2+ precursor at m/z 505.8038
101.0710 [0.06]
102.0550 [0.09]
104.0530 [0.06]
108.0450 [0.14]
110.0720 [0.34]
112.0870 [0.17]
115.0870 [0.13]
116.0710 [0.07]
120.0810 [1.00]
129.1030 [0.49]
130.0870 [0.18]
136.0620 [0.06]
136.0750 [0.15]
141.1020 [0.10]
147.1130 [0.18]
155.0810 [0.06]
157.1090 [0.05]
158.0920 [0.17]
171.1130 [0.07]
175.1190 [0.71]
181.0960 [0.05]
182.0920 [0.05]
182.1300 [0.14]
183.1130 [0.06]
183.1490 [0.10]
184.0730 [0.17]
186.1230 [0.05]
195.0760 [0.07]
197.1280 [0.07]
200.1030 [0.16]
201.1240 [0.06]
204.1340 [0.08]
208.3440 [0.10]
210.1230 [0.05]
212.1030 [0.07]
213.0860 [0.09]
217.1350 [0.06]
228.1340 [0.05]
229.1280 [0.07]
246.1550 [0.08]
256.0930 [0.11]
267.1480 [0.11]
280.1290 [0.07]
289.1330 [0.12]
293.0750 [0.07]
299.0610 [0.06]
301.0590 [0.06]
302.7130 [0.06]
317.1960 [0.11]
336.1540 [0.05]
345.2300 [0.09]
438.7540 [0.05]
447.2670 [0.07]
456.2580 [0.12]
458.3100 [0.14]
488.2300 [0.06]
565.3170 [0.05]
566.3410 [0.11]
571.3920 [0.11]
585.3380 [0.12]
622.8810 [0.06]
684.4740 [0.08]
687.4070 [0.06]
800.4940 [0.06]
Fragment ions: 175.12 = y1 +R, 246.16 = y2 +A, 345.23 = y3 +V, 458.31 = y4 +I, 571.39 = y5 +L, 684.47 = y6 +L, 212.10 = b2 +NP, 157.11 = y1-H2O, 158.09 = y1-NH3, 229.13 = y2-NH3, 195.08 = b2-NH3, 112.09 = immonium R-NH3
Proposed sequence: NPDLLIVAR [very strong, 99%]
Chemical formula: C45H79N13O13 | Monoisotopic mass: 1009.5920 Da | Precursor mass error: +1.0 ppm | Cleavages seen: 7 of 8 | Protein match: Large ribosomal subunit protein uL5m (mrpl7, Q1K6P0) | Location: 212-220 | Taxon: Neurospora crassa | Order not fixed by the main ion series: N1-P2

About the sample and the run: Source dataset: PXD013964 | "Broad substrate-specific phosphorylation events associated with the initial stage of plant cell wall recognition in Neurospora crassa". Biological source: Neurospora crassa. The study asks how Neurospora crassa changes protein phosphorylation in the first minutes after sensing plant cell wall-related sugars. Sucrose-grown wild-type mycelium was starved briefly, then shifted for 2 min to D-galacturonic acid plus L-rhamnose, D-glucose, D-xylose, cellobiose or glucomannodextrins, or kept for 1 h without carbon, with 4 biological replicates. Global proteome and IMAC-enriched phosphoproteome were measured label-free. Experimental condition: strain: FGSC 2489; genotype: wild type; medium: Vogel's salts, pre-grown on 2% sucrose; treatment: glucomannodextrins; dose: 2 mM; time: 2 minute; extract: IMAC phosphopeptide enrichment. Proteolytic enzyme: trypsin. MS used: Q Exactive.